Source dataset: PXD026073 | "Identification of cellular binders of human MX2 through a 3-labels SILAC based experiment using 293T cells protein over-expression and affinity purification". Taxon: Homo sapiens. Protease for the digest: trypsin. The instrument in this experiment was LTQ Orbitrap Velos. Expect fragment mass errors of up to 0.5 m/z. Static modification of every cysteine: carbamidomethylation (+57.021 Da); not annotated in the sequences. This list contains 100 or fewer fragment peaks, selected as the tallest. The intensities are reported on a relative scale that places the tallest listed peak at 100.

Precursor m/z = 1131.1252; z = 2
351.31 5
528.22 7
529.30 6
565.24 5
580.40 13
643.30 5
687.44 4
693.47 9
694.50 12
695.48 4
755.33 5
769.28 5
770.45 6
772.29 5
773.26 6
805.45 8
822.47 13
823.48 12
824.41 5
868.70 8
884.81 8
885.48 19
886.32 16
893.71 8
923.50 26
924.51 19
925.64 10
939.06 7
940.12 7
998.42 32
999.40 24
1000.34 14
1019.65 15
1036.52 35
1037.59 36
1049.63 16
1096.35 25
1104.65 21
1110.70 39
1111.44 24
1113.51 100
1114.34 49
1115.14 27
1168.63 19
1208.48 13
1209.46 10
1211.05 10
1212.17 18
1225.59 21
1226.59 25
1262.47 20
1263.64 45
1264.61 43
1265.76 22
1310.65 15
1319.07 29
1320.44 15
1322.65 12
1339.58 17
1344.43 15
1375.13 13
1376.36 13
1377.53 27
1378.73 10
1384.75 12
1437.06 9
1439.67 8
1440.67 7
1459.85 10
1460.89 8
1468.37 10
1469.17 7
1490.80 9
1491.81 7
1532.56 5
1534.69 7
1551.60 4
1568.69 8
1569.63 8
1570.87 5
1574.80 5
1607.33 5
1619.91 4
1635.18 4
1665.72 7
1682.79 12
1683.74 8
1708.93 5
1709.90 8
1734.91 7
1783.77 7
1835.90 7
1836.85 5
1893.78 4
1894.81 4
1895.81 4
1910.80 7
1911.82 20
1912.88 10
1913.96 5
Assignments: y3 351.31, y5 580.40, y6 693.47, y7 822.47, y8 923.50, y9 1036.52, y11 1263.64, b5 528.22, b6 643.30, b7 772.29, b8 885.48, b9 998.42, b11 1225.59, b13 1439.67, b14 1568.69, b17 1910.80, y7-NH3 805.45, b11-NH3 1208.48, a12 1310.65, y8 M+1 924.51, b9 M+1 999.40, b11-NH3 M+1 1209.46, y11 M+1 1264.61, b13 M+1 1440.67, b14 M+1 1569.63
Top candidate: DPTLTDELLNILTELTQLSK[Label:2H(4)]
Posterior probability: 0.99
Other contenders: none close
Formula: C99H165[2H]4N23O36
Calculated mass: 2260.2352 Da
Precursor error: +0.3 ppm
Intensity explained: 29%
Cleavages seen: 11 of 19
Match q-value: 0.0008
Protein: Acetyl-CoA carboxylase 1 (ACACA, Q13085)
Species: Homo sapiens